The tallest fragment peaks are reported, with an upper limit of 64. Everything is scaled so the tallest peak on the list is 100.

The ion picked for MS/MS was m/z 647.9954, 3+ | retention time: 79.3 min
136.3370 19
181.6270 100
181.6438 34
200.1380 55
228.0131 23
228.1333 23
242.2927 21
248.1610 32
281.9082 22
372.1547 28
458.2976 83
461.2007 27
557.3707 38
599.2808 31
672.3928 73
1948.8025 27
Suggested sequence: NINEQLQTDDVDVPLTK
P(correct): 90%
Mods: none
Molecular formula: C82H136N22O32
Calculated mass: 1940.9691 Da
Mass error: -2.4 ppm
Matched intensity: 57%
Bond coverage: 6 of 16
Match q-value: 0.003
Order not fixed by the main ion series: N1-I2, N3-Q5, L6-V11, P14-L15, T16-K17
Ions assigned: 200.14: a2, 228.13: b2, 248.16: y2, 372.15: NEQ internal, 458.30: y4, 557.37: y5, 599.28: b5, 672.39: y6

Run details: Taxon: Arabidopsis thaliana. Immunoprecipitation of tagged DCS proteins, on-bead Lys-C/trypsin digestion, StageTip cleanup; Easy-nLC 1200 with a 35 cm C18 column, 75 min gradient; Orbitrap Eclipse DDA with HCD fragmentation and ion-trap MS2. Conditions of this sample: genotype: DCS1 overexpression (YFP tag); treatment: immunoprecipitation bait DCS1 (YFP tag). The digest was prepared with trypsin. Which fragmentation method? HCD.